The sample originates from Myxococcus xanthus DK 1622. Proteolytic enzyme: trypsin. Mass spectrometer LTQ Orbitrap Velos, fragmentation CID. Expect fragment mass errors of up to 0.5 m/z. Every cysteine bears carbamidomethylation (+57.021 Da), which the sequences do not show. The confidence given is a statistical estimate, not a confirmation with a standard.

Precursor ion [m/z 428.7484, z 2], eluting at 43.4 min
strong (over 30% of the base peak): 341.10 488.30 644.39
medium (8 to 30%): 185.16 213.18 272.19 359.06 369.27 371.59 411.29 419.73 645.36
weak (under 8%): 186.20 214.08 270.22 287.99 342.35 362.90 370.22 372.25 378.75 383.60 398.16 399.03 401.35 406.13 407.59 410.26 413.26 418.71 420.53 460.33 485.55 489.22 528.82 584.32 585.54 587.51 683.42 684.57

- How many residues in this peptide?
  8 residues long.

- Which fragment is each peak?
  272.19: y2 | 401.35: y3 | 488.30: y4 | 644.39: y6 | 372.25: y7^2+ | 213.18: b2 | 270.22: b3 | 369.27: b4 | 185.16: a2 | 419.73: p-18^2+ | 370.22: b4 isotope | 489.22: y4 isotope | 645.36: y6 isotope

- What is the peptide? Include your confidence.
  1) LVGVSEPR (high, 99%)

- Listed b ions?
  b2, b3 and b4.

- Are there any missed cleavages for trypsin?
  Missed sites: 0.

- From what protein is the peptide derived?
  Lipoprotein (MXAN_7039, Q1CWS1), residues 945 to 952.